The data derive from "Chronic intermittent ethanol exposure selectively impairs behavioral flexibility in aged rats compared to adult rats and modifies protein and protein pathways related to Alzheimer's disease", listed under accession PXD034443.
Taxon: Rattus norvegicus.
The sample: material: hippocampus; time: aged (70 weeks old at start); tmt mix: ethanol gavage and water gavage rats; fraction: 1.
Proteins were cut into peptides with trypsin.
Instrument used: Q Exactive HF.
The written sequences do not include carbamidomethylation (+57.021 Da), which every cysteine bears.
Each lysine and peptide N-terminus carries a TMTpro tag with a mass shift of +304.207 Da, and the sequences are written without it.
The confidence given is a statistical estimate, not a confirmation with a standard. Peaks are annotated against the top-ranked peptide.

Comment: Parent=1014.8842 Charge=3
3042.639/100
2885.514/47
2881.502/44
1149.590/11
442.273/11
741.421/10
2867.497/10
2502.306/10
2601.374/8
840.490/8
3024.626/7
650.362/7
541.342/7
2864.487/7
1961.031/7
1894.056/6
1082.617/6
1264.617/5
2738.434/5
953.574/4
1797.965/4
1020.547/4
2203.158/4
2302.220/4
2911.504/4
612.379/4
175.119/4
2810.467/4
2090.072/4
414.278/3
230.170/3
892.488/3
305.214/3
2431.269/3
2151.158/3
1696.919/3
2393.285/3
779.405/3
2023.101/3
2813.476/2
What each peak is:
| m/z | ion |
|---|---|
| 175.119 | y1 |
| 650.362 | y5 |
| 779.405 | y6 |
| 892.488 | y7 |
| 1020.547 | y8 |
| 1149.590 | y9 |
| 1264.617 | y10 |
| 1696.919 | y11 |
| 1797.965 | y12 |
| 1961.031 | y13 |
| 2090.072 | y14 |
| 2203.158 | y15 |
| 2302.220 | y16 |
| 2431.269 | y17 |
| 2502.306 | y18 |
| 2601.374 | y19 |
| 442.273 | b1 |
| 541.342 | b2 |
| 612.379 | b3 |
| 741.421 | b4 |
| 840.490 | b5 |
| 953.574 | b6 |
| 1082.617 | b7 |
| 1894.056 | b11 |
| 2023.101 | b12 |
| 2151.158 | b13 |
| 2393.285 | b15 |
| 414.278 | a1 |
| 3042.639 | prec |
| 305.214 | whole tag |
Sequence: HVAEVLEYTKDEQLESLFQR
Certainty: 99%
Modifications: only the fixed ones; Monoisotopic mass: 3041.6319 Da; Mass error: -0.4 ppm; Backbone bonds with an ion: 16 of 19; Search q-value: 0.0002; Source protein: Eukaryotic translation initiation factor 2 subunit 1 (Eif2s1, P68101); Residues: 114-133; Species: Rattus norvegicus; Stretches of unproven order: S16-Q19